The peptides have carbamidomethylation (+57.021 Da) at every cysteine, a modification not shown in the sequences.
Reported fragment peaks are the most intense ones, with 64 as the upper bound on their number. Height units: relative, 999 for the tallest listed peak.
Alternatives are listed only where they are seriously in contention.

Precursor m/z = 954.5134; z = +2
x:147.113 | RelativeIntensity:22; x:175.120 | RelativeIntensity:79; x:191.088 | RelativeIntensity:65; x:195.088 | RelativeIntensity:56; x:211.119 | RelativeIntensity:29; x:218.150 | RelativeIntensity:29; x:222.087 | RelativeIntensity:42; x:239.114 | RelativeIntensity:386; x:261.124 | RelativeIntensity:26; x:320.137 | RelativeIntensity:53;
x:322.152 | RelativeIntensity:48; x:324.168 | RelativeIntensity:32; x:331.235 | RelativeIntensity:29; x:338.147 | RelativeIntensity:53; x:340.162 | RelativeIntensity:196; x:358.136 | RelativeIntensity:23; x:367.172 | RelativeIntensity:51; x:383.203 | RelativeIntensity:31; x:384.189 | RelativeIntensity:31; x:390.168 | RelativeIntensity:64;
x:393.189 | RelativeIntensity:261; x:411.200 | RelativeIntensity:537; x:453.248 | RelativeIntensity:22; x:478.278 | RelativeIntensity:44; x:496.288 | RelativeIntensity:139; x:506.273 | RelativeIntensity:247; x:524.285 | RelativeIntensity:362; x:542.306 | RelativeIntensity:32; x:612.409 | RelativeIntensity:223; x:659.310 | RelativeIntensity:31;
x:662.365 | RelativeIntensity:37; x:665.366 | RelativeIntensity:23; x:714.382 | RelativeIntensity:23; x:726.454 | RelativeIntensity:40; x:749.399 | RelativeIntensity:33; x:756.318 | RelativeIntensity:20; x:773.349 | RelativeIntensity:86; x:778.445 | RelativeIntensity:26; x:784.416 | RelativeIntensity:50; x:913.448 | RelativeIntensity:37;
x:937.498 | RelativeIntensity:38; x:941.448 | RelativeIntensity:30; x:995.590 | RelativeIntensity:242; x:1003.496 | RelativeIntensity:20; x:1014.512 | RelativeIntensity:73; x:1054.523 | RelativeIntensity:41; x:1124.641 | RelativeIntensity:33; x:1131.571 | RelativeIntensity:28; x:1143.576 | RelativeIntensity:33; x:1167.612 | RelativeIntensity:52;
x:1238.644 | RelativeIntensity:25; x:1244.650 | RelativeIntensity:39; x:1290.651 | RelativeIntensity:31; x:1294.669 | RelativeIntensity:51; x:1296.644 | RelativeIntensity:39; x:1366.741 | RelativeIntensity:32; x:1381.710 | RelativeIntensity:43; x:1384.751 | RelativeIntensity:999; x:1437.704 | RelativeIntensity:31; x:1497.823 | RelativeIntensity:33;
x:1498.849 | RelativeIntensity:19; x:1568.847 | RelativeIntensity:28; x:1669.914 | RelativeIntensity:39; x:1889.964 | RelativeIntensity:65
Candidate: THTAIPYEPTANPALLAK, probability 99%
Modifications: none; Chemical formula: C87H138N22O26; Calculated mass: 1907.0153 Da; Precursor error: -1.6 ppm; Explained intensity: 72%; Bond coverage: 11 of 17; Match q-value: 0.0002; From protein: Carboxyvinyl-carboxyphosphonate phosphorylmutase (bcpA1, A0ABY3YUX1); Location: 2-19; Organism: Streptomyces rimosus; Neutral mass: 1907.012 Da
Peak annotations: 147.113 is y1 | 218.150 is y2 | 331.235 is y3 | 612.409 is y6 | 726.454 is y7 | 995.590 is y10 | 1124.641 is y11 | 1384.751 is y13 | 1497.823 is y14 | 1669.914 is y16 | 239.114 is b2 | 340.162 is b3 | 411.200 is b4 | 524.285 is b5 | 913.448 is b8 | 1366.741 is y13-H2O | 322.152 is b3-H2O | 393.189 is b4-H2O | 506.273 is b5-H2O | 211.119 is a2 | 383.203 is a4 | 496.288 is a5 | 261.124 is int. PY | 384.189 is int. PTAN | 390.168 is int. PYE

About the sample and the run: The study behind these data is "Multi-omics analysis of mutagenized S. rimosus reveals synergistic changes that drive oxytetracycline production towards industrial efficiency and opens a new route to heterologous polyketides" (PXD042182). organism=Streptomyces rimosus subsp. rimosus. Cleavage enzyme: trypsin. Instrument of acquisition: Q Exactive HF. The software merged each recognised isotope cluster into one peak at charge 1.